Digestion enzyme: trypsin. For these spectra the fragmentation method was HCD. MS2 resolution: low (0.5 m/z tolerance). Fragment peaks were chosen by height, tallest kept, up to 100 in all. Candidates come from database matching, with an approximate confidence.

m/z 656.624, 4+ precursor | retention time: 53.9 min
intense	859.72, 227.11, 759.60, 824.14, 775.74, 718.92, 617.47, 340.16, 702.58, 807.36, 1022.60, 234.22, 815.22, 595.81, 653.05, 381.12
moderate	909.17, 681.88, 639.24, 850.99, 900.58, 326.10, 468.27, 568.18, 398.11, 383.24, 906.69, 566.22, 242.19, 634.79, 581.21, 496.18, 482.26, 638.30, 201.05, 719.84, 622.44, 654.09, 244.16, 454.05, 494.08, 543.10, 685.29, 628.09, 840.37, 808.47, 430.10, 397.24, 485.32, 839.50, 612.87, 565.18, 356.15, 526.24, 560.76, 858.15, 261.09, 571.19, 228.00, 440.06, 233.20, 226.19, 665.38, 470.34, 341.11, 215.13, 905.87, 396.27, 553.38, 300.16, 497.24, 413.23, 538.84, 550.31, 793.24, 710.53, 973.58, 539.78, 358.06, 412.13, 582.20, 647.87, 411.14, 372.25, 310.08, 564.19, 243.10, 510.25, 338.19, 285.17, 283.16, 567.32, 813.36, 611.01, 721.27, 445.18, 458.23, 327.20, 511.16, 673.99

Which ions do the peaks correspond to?
y2 +SK = 234.22; y3 +F = 381.12; y4 +L = 494.08; y10++ = 617.47; y11++ +I = 673.99; y12++ +G = 702.58; y13++ +N = 759.60; y14++ +E = 824.14; y15++ +A = 859.72; y16++ +V = 909.17; y17++ +E = 973.58; b2 +LK = 242.19; b4 +PE = 468.27; b5 +I = 581.21; b6++ +P = 340.16; b7 +E = 807.36; b11++ = 611.01; b12++ +G = 639.24; b5 M+1 = 582.20; b7 M+1 = 808.47

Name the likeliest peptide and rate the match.
1) LKPEIPEVAENGILIRDEILFSK (high, 99%)

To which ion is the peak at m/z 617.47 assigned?
The ion observed at m/z 617.47 is y10++. It represents the last 10 residues (LIRDEILFSK), charge 2+.

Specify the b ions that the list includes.
b2, b4, b5, b6, b7, b11 and b12.

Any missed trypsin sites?
1 altogether: after R16.